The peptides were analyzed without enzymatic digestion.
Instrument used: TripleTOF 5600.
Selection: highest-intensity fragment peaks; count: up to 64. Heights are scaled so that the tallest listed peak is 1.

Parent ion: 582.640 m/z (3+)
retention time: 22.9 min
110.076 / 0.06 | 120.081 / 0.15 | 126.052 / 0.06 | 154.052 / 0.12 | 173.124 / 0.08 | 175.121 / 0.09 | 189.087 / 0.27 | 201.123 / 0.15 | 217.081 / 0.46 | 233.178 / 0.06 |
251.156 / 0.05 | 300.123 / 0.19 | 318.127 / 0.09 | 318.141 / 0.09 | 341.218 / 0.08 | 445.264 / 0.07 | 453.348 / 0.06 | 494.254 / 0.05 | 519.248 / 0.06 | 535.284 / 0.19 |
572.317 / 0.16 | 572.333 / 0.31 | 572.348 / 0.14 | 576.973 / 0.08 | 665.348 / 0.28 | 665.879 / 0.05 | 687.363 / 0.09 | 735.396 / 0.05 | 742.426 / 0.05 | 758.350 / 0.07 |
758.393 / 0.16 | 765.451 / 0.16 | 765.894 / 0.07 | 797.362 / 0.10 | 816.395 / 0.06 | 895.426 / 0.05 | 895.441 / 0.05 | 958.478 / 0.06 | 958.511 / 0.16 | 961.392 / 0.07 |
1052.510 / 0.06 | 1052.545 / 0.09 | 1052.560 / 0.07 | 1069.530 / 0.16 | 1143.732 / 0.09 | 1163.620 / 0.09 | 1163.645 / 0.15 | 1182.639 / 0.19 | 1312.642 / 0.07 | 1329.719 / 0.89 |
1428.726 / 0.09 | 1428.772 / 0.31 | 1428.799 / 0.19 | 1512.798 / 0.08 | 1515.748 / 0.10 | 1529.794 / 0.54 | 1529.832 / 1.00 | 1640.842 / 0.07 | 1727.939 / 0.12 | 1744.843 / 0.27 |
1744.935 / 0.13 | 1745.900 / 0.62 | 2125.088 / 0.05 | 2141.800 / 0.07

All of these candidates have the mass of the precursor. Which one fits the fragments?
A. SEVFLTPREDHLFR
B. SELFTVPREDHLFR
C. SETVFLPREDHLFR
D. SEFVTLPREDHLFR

It is C, SETVFLPREDHLFR. The number of matched b and y ions is 7 for A, 7 for B, 12 for C and 8 for D.

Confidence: confident
Identified fragments: 1529.832 is y12+ | 1329.719 is y10+ | 1745.900 is prec+ | 217.081 is b2+ | 572.333 is y4+ | 1428.772 is y11+ | 665.348 is y10++ | 189.087 is a2+ | 300.123 is b3-H2O+ | 535.284 is y8++ | 1182.639 is y9+ | 201.123 is internal TV | 120.081 is imm F | 687.363 is y5+ | 175.121 is y1+ | 318.127 is b3+ | 1512.798 is y12-NH3+ | 576.973 is prec-NH3+++ | 1640.842 is y13-H2O+ | 816.395 is y6+ | 1052.510 is y8-NH3+